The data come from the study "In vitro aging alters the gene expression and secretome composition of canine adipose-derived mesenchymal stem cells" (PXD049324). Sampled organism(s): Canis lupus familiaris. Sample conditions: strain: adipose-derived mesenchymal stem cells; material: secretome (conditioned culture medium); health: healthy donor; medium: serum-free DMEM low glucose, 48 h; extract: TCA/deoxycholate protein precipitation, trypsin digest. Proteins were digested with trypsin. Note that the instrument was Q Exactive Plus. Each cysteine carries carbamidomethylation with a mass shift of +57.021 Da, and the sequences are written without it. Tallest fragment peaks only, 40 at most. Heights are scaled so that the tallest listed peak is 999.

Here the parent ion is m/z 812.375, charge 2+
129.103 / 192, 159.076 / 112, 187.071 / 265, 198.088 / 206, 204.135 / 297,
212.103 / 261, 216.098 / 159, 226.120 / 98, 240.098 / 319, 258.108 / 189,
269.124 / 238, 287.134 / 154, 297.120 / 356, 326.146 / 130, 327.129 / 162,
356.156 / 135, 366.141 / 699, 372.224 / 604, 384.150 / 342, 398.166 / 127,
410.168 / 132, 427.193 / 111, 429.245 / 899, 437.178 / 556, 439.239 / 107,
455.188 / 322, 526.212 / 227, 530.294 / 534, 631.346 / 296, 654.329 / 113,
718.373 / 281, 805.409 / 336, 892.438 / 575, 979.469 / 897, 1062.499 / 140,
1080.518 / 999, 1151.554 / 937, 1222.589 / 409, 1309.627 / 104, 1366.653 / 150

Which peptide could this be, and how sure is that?
EGAGSAATSSSSTTGPAGK, confident, 99%

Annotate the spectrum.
[(129.10, "y1-H2O"), (159.08, "a2"), (187.07, "b2"), (198.09, "AGS-H2O internal"), (204.14, "y2"), (216.10, "AGS internal"), (226.12, "GPA internal"), (240.10, "b3-H2O"), (258.11, "b3"), (287.13, "AGSA internal"), (297.12, "b4-H2O"), (372.22, "y4"), (384.15, "b5-H2O"), (429.25, "y5"), (455.19, "b6-H2O"), (530.29, "y6"), (631.35, "y7"), (718.37, "y8"), (805.41, "y9"), (892.44, "y10"), (979.47, "y11"), (1062.50, "y12-H2O"), (1080.52, "y12"), (1151.55, "y13"), (1222.59, "y14"), (1309.63, "y15"), (1366.65, "y16")]